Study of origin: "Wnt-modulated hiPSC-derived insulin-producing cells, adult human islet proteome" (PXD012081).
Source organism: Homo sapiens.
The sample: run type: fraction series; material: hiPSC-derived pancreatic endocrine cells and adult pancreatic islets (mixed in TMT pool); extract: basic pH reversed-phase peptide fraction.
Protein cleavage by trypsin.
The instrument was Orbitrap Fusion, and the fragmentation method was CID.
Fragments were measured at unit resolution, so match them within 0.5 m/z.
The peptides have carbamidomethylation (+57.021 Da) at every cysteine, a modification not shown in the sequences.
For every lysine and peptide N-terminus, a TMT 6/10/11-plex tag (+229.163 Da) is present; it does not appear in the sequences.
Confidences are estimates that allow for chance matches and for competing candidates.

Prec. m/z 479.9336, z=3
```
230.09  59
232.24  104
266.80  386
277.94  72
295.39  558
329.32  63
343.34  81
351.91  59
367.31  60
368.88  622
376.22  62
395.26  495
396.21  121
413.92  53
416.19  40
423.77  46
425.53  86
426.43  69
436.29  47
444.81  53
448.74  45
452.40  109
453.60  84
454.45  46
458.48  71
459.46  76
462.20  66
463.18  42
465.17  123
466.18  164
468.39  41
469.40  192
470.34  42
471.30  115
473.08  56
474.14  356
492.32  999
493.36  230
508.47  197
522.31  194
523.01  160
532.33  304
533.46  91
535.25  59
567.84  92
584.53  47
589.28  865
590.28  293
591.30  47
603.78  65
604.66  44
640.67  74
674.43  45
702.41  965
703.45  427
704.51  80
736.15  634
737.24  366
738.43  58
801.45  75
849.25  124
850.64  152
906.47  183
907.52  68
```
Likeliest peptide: VYPLFGHYGR
Probability correct: 99%
Mods: only the fixed ones | Calculated monoisotopic mass: 1436.7768 Da | Error: +1.5 ppm | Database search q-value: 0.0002 | Measured neutral mass: 1436.779 Da | Stretches of unproven order: P3-L4, G9-R10
Fragment ions: 232.24 is y2, 395.26 is y3, 532.33 is y4, 266.80 is y4++, 295.39 is y5++, 736.15 is y6, 368.88 is y6++, 329.32 is b1, 492.32 is b2, 702.41 is b4, 906.47 is b6, 522.31 is b7++, 603.78 is b8++, 425.53 is y7++ or b5++, 589.28 is y5 or b3, 849.25 is y7 or b5, 396.21 is y3 isotope, 493.36 is b2 isotope, 533.46 is y4 isotope, 703.45 is b4 isotope, 737.24 is y6 isotope, 907.52 is b6 isotope